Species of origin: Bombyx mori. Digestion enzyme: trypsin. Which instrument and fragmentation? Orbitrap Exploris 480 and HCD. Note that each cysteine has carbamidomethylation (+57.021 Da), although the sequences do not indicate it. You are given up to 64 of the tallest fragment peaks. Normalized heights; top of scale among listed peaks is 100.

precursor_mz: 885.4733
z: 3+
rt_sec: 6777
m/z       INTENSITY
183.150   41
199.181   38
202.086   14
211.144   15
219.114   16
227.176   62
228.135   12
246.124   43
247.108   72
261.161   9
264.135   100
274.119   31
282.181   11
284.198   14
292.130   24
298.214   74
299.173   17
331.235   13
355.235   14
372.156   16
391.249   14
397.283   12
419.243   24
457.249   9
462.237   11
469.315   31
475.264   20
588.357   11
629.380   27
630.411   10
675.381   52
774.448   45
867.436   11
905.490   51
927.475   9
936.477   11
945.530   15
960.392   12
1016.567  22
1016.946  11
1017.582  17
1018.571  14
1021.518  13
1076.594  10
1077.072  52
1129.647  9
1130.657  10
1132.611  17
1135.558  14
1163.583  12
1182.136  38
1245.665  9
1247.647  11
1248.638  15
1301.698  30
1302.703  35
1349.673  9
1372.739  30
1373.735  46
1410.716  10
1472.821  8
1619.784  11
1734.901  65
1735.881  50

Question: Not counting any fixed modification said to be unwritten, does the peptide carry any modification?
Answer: No.

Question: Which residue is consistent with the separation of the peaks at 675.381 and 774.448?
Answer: The residue mass of valine (V) is 99.068, which matches the gap of 99.067.

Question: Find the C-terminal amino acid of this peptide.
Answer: Arginine, symbol R.

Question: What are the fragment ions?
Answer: {"264.135": "a2", "1734.901": "y16", "675.381": "y7", "1077.072": "y20++", "905.490": "y9", "774.448": "y8", "1182.136": "y22++", "274.119": "b2-H2O", "629.380": "int PIPALH", "419.243": "int PALH", "292.130": "b2", "475.264": "y5", "1132.611": "y11", "372.156": "b3-NH3", "1018.571": "y10", "1619.784": "b14-NH3", "1247.647": "y12", "588.357": "y6", "282.181": "int IPA", "936.477": "y17++", "1410.716": "y13", "927.475": "y17-H2O++", "457.249": "y5-H2O"}

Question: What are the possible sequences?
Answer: QYPIPALHPNLYDNIMVSISAAAR
ID confidence: 90%
Other possibilities: none in contention
Further peaks fit a co-eluting peptide: LLAVAGDLADAESLVALK [z=2] - b2 227.176, b3 298.214, y3 331.235, b4 397.283, y9 945.530, y10 1016.567, y11 1129.647, y13 1301.698, y14 1372.739